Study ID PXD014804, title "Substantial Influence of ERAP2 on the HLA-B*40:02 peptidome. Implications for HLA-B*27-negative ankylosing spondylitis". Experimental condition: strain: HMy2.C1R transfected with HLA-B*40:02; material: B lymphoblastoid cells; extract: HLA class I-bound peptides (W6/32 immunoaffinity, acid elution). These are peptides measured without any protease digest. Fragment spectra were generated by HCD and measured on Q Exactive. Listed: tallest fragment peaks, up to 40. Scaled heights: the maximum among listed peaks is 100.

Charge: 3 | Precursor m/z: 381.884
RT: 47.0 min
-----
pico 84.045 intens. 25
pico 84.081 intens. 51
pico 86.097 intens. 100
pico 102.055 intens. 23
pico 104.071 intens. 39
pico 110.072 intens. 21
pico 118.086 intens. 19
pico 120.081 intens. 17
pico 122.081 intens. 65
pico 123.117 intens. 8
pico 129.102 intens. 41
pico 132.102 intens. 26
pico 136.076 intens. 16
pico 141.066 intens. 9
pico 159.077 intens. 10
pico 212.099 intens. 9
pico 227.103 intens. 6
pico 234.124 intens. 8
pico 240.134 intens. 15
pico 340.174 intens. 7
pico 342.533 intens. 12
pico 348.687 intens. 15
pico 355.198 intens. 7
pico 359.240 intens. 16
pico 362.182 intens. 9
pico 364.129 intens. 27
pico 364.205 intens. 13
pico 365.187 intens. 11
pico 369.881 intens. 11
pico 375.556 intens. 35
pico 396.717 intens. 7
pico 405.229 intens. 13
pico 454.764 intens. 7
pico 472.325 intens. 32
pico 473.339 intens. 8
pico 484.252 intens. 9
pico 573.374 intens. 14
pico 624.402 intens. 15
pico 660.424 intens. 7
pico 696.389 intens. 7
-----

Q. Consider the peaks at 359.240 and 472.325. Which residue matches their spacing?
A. Spacing 113.085 -> leucine or isoleucine (L/I), residue mass 113.084.

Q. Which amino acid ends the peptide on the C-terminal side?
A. Leucine or isoleucine, L/I.

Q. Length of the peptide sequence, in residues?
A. Number of residues: 10.

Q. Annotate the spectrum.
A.
m/z 86.097: Imm-L/I
m/z 84.081: Imm-K-NH3
m/z 472.325: y4
m/z 132.102: y1
m/z 84.045: Imm-E-H2O
m/z 102.055: Imm-E
m/z 359.240: y3
m/z 240.134: b2-H2O
m/z 573.374: y5
m/z 355.198: b3

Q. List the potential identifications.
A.
1. KEPESTLRAL (prob. 0.99)

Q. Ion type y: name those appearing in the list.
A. y1, y3, y4 and y5.

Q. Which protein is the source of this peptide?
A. RNA-binding protein 25 (RBM25, P49756), residues 135 to 144.